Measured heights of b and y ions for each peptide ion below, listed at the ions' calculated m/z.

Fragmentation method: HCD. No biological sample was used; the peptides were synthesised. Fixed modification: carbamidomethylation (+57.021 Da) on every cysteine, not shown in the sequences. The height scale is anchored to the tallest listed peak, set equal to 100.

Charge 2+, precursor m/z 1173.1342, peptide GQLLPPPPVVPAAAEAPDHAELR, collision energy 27
(186.087, 2) b(2), (288.203, 1) y(2), (299.171, 9) b(3), (412.255, 3) b(4), (488.283, 1) y(4),
(509.308, 2) b(5), (606.361, 1) b(6), (625.342, 3) y(5), (703.414, 1) b(7), (837.421, 1) y(7),
(870.457, 10) y(17)^2, (908.458, 1) y(8), (918.984, 6) y(18)^2, (967.510, 100) y(19)^2, (998.603, 2) b(10),
(1024.052, 2) y(20)^2, (1347.665, 5) y(13), (1446.734, 1) y(14), (1642.855, 1) y(16), (1739.907, 2) y(17),
(1836.960, 3) y(18), (1934.013, 6) y(19)

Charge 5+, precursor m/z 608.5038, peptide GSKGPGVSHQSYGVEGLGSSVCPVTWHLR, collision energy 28
(145.061, 5) b(2), (175.119, 14) y(1), (273.156, 3) b(3), (288.203, 8) y(2), (330.177, 4) b(4),
(356.698, 4) y(5)^2, (356.852, 3) y(8)^3, (414.867, 3) b(13)^3, (425.262, 15) y(3), (447.890, 4) b(14)^3,
(447.896, 4) y(11)^3, (454.759, 27) y(7)^2, (509.911, 5) b(16)^3, (511.754, 5) b(11)^2, (534.774, 56) y(8)^2,
(583.320, 9) b(7), (584.308, 16) y(9)^2, (593.286, 12) b(12)^2, (611.341, 19) y(4), (621.797, 75) b(13)^2,
(627.824, 13) y(10)^2, (671.331, 84) b(14)^2, (671.340, 84) y(11)^2, (699.851, 54) y(12)^2, (712.389, 31) y(5),
(735.852, 22) b(15)^2, (756.393, 15) y(13)^2, (764.363, 100) b(16)^2, (784.904, 11) y(14)^2, (790.387, 3) y(21)^3,
(807.411, 11) b(9), (811.457, 9) y(6), (820.905, 11) b(17)^2, (849.416, 4) b(18)^2, (849.425, 4) y(15)^2,
(908.510, 90) y(7), (935.469, 3) b(10), (1052.518, 5) y(19)^2, (1068.541, 34) y(8), (1167.609, 3) y(9),
(1242.586, 3) b(13)

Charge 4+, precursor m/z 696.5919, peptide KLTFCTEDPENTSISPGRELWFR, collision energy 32
(175.119, 91) y(1), (242.186, 13) b(2), (322.187, 11) y(2), (343.234, 17) b(3), (376.194, 12) b(6)^2,
(490.302, 14) b(4), (530.788, 24) y(8)^2, (574.304, 62) y(9)^2, (596.972, 32) y(15)^3, (630.846, 72) y(10)^2,
(650.333, 16) b(5), (674.362, 81) y(11)^2, (724.886, 49) y(12)^2, (750.393, 11) y(5), (751.381, 20) b(6),
(781.907, 100) y(13)^2, (846.429, 34) y(14)^2, (894.955, 61) y(15)^2, (995.450, 58) b(8)

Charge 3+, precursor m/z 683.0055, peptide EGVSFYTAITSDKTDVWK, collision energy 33
(147.113, 84) y(1), (187.071, 69) b(2), (333.192, 38) y(2), (432.261, 27) y(3), (489.748, 16) y(8)^2,
(596.814, 18) y(10)^2, (632.333, 35) y(11)^2, (648.335, 18) y(5), (682.856, 64) y(12)^2, (764.388, 64) y(13)^2,
(776.430, 23) y(6), (881.438, 36) y(15)^2, (891.457, 13) y(7), (978.489, 57) y(8), (1079.537, 100) y(9),
(1192.621, 31) y(10), (1263.658, 24) y(11)

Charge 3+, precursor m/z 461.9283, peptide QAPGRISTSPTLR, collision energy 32
(175.119, 16) y(1), (200.103, 4) b(2), (243.655, 8) y(4)^2, (287.171, 1) y(5)^2, (288.203, 2) y(2),
(312.185, 1) b(6)^2, (389.251, 5) y(3), (486.303, 20) y(4), (515.804, 1) y(9)^2, (544.315, 7) y(10)^2,
(573.336, 6) y(5), (592.841, 100) y(11)^2, (623.362, 1) b(6), (628.359, 7) y(12)^2, (674.383, 3) y(6),
(761.415, 4) y(7), (811.442, 1) b(8), (874.499, 2) y(8)

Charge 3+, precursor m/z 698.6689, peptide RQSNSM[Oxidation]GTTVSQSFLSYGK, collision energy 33
(147.113, 36) y(1), (204.134, 39) y(2), (367.198, 28) y(3), (439.693, 7) b(8)^2, (454.230, 72) y(4),
(486.242, 21) b(4), (567.314, 29) y(5), (573.274, 22) b(5), (714.382, 40) y(6), (720.309, 32) b(6),
(777.331, 31) b(7), (801.414, 60) y(7), (878.378, 20) b(8), (929.473, 30) y(8), (979.426, 33) b(9),
(1016.505, 100) y(9), (1078.495, 19) b(10), (1115.573, 26) y(10), (1216.621, 17) y(11)

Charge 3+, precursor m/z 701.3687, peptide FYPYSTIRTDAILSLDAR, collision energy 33
(175.119, 6) y(1), (246.156, 32) y(2), (311.139, 5) b(2), (361.183, 2) y(3), (474.267, 3) y(4),
(561.299, 10) y(5), (615.844, 2) y(11)^2, (672.386, 2) y(12)^2, (674.383, 9) y(6), (722.910, 5) y(13)^2,
(766.426, 38) y(14)^2, (771.404, 1) b(13)^2, (787.467, 2) y(7), (847.957, 33) y(15)^2, (858.504, 6) y(8),
(896.484, 100) y(16)^2, (973.531, 1) y(9), (978.015, 1) y(17)^2, (1074.579, 2) y(10)

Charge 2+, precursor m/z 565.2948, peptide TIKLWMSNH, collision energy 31
(156.077, 70) y(1), (215.139, 26) b(2), (270.120, 18) y(2), (343.234, 10) b(3), (357.152, 34) y(3),
(430.739, 4) b(7)^2, (456.318, 36) b(4), (458.229, 100) y(7)^2, (488.192, 42) y(4), (514.771, 6) y(8)^2,
(642.397, 6) b(5), (674.271, 82) y(5), (773.438, 4) b(6), (787.356, 68) y(6), (860.470, 5) b(7),
(915.451, 52) y(7)